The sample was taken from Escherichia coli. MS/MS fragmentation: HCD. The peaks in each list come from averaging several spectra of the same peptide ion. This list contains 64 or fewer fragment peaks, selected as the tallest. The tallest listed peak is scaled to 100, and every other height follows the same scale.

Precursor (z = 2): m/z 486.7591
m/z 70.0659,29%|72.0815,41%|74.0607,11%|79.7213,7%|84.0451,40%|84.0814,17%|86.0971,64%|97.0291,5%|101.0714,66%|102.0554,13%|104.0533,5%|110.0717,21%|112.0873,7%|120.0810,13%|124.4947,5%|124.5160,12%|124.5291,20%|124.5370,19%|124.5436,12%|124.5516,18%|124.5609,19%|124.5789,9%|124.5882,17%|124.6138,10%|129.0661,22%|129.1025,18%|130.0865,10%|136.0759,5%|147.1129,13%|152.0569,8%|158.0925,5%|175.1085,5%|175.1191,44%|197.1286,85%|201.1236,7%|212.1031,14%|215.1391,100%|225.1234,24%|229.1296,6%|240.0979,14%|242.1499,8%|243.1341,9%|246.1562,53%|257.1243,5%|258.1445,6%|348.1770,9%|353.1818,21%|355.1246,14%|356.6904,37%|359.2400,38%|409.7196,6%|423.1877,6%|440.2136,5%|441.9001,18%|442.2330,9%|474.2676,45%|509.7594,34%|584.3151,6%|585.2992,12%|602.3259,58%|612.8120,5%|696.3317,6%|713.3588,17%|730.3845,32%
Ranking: {"EIQQDIAR": "99%"}
Formula: C40H69N13O15
Calculated mass: 971.5036 Da
Intensity explained: 54%
Bond coverage: 6 of 7
From protein: Protein TrbI (trbI, P18006)
Taxon: Escherichia coli
Matched peaks: 175.1191 y1 | 246.1562 y2 | 359.2400 y3 | 474.2676 y4 | 602.3259 y5 | 730.3845 y6 | 243.1341 b2 | 158.0925 y1-17 | 229.1296 y2-17 | 584.3151 y5-18 | 585.2992 y5-17 | 713.3588 y6-17 | 356.6904 y6-18(2+) | 225.1234 b2-18 | 353.1818 b3-18 | 102.0554 a1 | 215.1391 a2 | 242.1499 int. IQ | 257.1243 int. QQ | 84.0451 immonium E-18 | 86.0971 immonium L/I | 101.0714 immonium Q | 112.0873 immonium R-17